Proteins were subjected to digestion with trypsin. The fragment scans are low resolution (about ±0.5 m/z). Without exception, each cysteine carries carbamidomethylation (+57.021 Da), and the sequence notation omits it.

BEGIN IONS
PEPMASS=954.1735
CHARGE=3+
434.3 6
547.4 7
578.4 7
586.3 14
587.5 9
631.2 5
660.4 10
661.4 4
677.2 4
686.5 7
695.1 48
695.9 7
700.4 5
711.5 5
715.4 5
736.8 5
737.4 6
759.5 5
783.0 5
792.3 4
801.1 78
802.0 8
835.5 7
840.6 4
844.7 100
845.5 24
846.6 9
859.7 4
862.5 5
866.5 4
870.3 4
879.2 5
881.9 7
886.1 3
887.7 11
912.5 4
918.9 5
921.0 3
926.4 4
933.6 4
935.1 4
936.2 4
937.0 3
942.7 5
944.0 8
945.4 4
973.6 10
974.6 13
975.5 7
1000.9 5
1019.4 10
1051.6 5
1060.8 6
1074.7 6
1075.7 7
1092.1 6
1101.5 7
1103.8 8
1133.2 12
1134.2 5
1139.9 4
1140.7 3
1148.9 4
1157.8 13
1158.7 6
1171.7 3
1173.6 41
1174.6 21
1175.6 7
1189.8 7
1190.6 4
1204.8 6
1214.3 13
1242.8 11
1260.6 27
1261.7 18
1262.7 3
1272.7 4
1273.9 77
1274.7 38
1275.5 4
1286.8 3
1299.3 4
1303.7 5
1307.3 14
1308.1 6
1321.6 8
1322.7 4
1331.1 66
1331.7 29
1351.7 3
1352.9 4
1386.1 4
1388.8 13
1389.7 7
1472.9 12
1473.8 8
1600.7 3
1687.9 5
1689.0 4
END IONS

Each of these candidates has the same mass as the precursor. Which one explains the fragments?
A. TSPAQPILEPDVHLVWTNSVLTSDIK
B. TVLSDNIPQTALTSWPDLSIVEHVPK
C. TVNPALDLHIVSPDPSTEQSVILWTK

TVNPALDLHIVSPDPSTEQSVILWTK, choice C.

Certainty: very high, 99%
Labelled peaks: 434.3 is y3, 547.4 is y4, 660.4 is y5, 759.5 is y6, 974.6 is y8, 1388.8 is y12, 695.1 is y12++, 1600.7 is y14, 801.1 is y14++, 1687.9 is y15, 844.7 is y15++, 1019.4 is y18++, 1075.7 is y19++, 1133.2 is y20++, 1189.8 is y21++, 1273.9 is y23++, 1331.1 is y24++, 887.7 is y24+++, 711.5 is b7, 1074.7 is b10, 1173.6 is b11, 1260.6 is b12, 1472.9 is b14, 944.0 is b18++, 1051.6 is b20++, 1157.8 is b22++, 1214.3 is b23++, 1307.3 is b24++, 1242.8 is b12-H2O, 661.4 is y5 iso1, 975.5 is y8 iso1, 1174.6 is b11 iso1, 1261.7 is b12 iso1, 1389.7 is y12 iso1, 1473.8 is b14 iso1, 1689.0 is y15 iso1